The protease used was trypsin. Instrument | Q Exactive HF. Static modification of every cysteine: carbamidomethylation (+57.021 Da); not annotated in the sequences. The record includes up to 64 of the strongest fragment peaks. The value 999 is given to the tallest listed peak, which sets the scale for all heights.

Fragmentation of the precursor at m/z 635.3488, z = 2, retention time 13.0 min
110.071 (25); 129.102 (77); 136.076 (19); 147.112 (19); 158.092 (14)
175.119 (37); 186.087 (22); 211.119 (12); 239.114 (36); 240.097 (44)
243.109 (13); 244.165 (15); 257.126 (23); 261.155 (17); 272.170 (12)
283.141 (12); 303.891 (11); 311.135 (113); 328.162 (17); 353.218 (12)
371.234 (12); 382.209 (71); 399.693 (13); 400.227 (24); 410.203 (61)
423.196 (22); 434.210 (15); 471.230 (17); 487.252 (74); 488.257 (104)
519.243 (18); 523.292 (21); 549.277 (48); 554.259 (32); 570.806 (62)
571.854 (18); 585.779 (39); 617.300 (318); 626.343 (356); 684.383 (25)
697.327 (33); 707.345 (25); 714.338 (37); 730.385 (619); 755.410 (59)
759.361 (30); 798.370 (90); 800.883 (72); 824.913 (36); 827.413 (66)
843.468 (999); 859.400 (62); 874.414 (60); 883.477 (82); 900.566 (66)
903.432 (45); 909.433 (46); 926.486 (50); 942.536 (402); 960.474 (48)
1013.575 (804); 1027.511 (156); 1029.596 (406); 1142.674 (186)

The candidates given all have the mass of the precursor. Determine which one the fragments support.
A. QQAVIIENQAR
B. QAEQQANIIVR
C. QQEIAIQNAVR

A = QQAVIIENQAR. Count of matched b and y ions: 9 for A, 1 for B and 3 for C.

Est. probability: 99%
Annotated peaks: 158.09 is y1-NH3+, 175.12 is y1+, 239.11 is b2-H2O+, 240.10 is b2-NH3+, 243.11 is int NQ, 257.13 is b2+, 311.14 is b3-NH3+, 328.16 is b3+, 410.20 is b4-NH3+, 471.23 is y4-NH3+, 488.26 is y4+, 523.29 is b5-NH3+, 617.30 is y5+, 626.34 is parent-H2O++, 730.39 is y6+, 843.47 is y7+, 942.54 is y8+, 1013.58 is y9+